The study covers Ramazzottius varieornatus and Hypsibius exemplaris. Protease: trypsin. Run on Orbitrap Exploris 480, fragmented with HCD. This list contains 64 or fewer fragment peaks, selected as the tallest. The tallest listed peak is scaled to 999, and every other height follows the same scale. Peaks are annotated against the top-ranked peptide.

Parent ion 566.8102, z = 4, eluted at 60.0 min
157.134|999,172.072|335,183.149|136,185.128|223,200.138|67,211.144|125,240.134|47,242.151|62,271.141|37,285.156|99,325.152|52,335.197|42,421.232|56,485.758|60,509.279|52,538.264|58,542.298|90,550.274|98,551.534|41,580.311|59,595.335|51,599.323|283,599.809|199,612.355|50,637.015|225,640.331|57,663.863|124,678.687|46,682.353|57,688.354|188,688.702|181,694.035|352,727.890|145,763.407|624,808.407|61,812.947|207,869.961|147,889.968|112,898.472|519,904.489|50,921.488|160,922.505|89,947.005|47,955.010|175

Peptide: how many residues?
Peptide length = 21 residues.

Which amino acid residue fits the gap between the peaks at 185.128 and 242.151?
Spacing 57.023 -> glycine (G), residue mass 57.021.

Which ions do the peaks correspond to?
612.355 (y5), 421.232 (y7++ +TQ), 485.758 (y8++ +E), 550.274 (y9++ +E), 599.809 (y10++ +V), 663.863 (y11++ +K), 727.890 (y12++ +Q), 763.407 (y13++ +A), 509.279 (y13+++), 812.947 (y14++ +V), 542.298 (y14+++), 869.961 (y15++ +N), 580.311 (y15+++), 898.472 (y16++ +G), 599.323 (y16+++), 955.010 (y17++ +L), 637.015 (y17+++), 694.035 (y19+++ +GN), 185.128 (b2 +AI), 242.151 (b3 +G), 640.331 (b7), 595.335 (y5-NH3), 889.968 (y16-NH3++), 921.488 (b10-NH3), 157.134 (a2), 172.072 (int(GN)), 271.141 (int(GNV)), 285.156 (int(IGN))

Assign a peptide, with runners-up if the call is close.
AIGNLGNVAQKVEETQPSRPR
Estimated probability: 0.99
Other possibilities: -